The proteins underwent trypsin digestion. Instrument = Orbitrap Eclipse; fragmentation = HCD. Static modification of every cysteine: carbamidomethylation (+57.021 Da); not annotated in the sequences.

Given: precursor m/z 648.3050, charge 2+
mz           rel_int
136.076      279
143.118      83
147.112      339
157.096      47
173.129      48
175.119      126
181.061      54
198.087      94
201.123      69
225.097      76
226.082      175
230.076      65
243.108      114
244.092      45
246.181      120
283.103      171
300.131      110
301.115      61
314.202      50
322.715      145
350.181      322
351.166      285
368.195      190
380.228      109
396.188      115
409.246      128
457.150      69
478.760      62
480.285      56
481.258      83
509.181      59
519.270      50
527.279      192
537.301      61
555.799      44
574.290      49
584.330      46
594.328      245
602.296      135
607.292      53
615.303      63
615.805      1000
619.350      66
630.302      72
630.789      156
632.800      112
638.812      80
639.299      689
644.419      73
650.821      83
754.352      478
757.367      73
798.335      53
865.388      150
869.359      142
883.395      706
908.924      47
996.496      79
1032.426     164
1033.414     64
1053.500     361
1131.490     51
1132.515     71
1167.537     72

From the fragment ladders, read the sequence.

Neutral precursor mass: 1294.595 Da, from m/z 648.3050 at charge 2+.

y-ion ladder, read starting at the C-terminus, from H2O plus a proton (19.018):
y1 147.112: +128.094 = K
y2 246.181: +99.069 = V
y3 409.246: +163.065 = Y
y4 480.285: +71.039 = A
y5 537.301: +57.016 = G
y6 594.328: +57.027 = G
y7 754.352: +160.024 = C(+57.02)
y8 883.395: +129.043 = E
y9 996.496: +113.101 = L/I
y10 1053.500: +57.004 = G
y11 1167.537: +114.037 = N
Between the last y ion and the whole peptide (MH+): 128.07 = Q

From the N-terminus, the b series, with one proton (1.007) as its origin:
b2 243.108: +242.101 = tentatively N + Q, order unknown
b3 300.131: +57.023 = G

This spectrum was matched to QNGIECGGAYVK, which has a computed mass of 1294.598 Da. The mass differences alone cannot distinguish L from I.

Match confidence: 0.99
Ion assignments: 136.076: immonium Y, 147.112: y1, 225.097: b2-H2O, 226.082: b2-NH3, 243.108: b2, 246.181: y2, 283.103: b3-NH3, 300.131: b3, 396.188: b4-NH3, 409.246: y3, 480.285: y4, 537.301: y5, 594.328: y6, 639.299: precursor-H2O²⁺, 754.352: y7, 865.388: y8-H2O, 869.359: b9-H2O, 883.395: y8, 996.496: y9, 1032.426: b10-H2O, 1033.414: b10-NH3, 1053.500: y10, 1131.490: b11-H2O, 1167.537: y11